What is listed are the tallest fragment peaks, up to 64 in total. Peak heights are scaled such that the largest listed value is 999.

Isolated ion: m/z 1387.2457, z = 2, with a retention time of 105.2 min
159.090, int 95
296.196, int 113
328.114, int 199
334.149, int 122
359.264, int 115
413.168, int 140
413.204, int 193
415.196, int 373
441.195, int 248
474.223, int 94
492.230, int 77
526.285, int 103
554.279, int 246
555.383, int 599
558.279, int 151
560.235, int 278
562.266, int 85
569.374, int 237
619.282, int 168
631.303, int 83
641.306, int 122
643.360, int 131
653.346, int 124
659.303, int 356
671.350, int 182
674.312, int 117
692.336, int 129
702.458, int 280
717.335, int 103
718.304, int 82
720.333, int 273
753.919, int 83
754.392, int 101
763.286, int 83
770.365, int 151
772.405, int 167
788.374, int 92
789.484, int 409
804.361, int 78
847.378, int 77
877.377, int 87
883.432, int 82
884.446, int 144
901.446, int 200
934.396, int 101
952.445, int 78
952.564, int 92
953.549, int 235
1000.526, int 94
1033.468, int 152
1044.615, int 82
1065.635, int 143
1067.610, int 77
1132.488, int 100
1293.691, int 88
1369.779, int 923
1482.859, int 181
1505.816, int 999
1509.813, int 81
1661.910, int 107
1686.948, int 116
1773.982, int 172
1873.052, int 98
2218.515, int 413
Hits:
  LVEESLTEVSGFIPEVLNTFPALLR, probability 90%
Mods: none
Chemical formula: C128H205N29O39
Mass error: -6.5 ppm
Bond coverage: 9 of 24
From protein: Cytochrome P450 2D1 (Cyp2d1, P10633)
Location: 211-235
Organism: Rattus norvegicus
Residues whose order the peaks leave open: L1-S5, L6-T7, G11-F12, P14-V16, L17-F20, P21-R25
Fragment matches:
ion	m/z
y5	569.374
y9	1044.615
y12	1369.779
y13	1482.859
y15	1686.948
y16	1773.982
y17	1873.052
b5	558.279
b7	772.405
b8	901.446
b6-18	653.346
b7-18	754.392
b8-18	883.432

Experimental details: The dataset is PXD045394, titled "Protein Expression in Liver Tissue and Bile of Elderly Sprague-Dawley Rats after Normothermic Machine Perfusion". The origin of the sample is Rattus norvegicus. The sample: strain: Sprague-Dawley; material: liver tissue. The proteins had been digested by trypsin. Acquired on impact II.